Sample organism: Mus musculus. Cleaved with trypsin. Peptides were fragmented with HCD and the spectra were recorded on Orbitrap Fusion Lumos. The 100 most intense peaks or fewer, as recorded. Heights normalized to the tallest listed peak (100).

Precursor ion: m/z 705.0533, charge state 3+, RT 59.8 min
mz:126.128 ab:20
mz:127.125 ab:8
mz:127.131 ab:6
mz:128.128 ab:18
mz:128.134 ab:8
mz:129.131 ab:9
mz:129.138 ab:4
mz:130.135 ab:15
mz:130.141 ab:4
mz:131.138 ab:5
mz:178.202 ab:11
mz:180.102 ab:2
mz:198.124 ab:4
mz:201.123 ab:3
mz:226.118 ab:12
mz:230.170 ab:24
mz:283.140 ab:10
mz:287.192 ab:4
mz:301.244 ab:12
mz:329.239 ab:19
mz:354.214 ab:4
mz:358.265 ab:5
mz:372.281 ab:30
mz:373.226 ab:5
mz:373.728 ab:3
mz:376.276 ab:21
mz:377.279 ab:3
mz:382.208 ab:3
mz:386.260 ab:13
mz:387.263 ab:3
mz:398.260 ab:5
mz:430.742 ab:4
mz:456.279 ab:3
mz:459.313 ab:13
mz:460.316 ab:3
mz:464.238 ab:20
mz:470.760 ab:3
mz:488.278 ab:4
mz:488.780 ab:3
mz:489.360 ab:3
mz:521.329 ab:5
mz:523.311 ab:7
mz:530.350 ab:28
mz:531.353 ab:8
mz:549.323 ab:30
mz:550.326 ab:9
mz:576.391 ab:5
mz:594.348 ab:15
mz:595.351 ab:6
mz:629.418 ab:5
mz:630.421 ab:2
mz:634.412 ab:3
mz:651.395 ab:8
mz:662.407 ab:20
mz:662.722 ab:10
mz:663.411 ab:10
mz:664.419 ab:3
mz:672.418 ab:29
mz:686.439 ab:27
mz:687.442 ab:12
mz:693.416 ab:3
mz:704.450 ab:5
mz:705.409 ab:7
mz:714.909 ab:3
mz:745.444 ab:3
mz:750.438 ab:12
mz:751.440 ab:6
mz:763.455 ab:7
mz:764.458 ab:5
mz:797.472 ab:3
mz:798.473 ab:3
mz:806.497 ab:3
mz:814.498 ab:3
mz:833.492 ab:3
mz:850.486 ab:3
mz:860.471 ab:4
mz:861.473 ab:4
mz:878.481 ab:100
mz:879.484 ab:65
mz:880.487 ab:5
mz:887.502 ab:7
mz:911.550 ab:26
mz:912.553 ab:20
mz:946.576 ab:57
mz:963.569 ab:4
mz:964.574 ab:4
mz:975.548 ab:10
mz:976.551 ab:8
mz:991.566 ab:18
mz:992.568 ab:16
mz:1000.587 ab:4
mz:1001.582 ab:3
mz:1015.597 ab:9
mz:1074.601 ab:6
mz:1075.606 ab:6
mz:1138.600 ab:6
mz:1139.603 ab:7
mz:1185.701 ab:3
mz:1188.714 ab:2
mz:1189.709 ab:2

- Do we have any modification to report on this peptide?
  Yes, it has a TMT 6/10/11-plex tag on the N-terminus, oxidation on M8, oxidation on M14 and a TMT 6/10/11-plex tag on K15.

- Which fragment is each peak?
  376.276 y(1), 523.311 y(2), 594.348 y(3), 693.416 y(4), 750.438 y(5), 975.548 y(7), 488.278 y(7)++, 287.192 b(1), 386.260 b(2), 549.323 b(3), 662.407 b(4), 763.455 b(5), 878.481 b(6), 991.566 b(7), 1138.600 b(8), 459.313 y(2)-CH4SO, 530.350 y(3)-CH4SO, 629.418 y(4)-CH4SO, 686.439 y(5)-CH4SO, 814.498 y(6)-CH4SO, 911.550 y(7)-CH4SO, 456.279 y(7)-CH4SO++, 745.444 b(5)-H2O, 860.471 b(6)-H2O, 1074.601 b(8)-CH4SO, 358.265 a(2), 521.329 a(3), 634.412 a(4), 850.486 a(6), 963.569 a(7), 283.140 int(PQG), 382.208 int(PQGV), 230.170 cleaved tag, 126.128 reporter ion, 127.125 reporter ion, 127.131 reporter ion, 128.128 reporter ion, 128.134 reporter ion, 129.131 reporter ion, 129.138 reporter ion, 130.135 reporter ion, 130.141 reporter ion, 131.138 reporter ion, 377.279 y(1) M+1, 387.263 b(2) M+1, 460.316 y(2)-CH4SO M+1, 488.780 y(7)++ M+1, 531.353 y(3)-CH4SO M+1, 550.326 b(3) M+1, 595.351 y(3) M+1, 630.421 y(4)-CH4SO M+1, 663.411 b(4) M+1, 664.419 b(4) M+2, 687.442 y(5)-CH4SO M+1, 751.440 y(5) M+1, 764.458 b(5) M+1, 861.473 b(6)-H2O M+1, 879.484 b(6) M+1, 880.487 b(6) M+2, 912.553 y(7)-CH4SO M+1, 964.574 a(7) M+1, 976.551 y(7) M+1, 992.568 b(7) M+1, 1075.606 b(8)-CH4SO M+1, 1139.603 b(8) M+1

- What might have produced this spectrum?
  [+229.1629]-GVYLTDIM[+15.9949]PQGVAM[+15.9949]K[+229.1629]
Estimated confidence: 85%
Not ruled out: [+229.1629]-GVYLTDIM[+15.9949]QPGVAM[+15.9949]K[+229.1629] [10%]
The order of two neighbouring residues is in doubt.

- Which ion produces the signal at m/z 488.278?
  Identity of m/z 488.278: y(7)++ - the last 7 residues (PQGVAMK), charge 2+.

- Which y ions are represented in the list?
  y1, y2, y3, y4, y5 and y7.

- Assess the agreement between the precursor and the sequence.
  The calculated m/z is 705.0528, so the error is +0.8 ppm.

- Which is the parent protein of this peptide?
  Na(+)/H(+) exchange regulatory cofactor NHE-RF3 (Pdzk1, Q9JIL4), residues 157 to 171.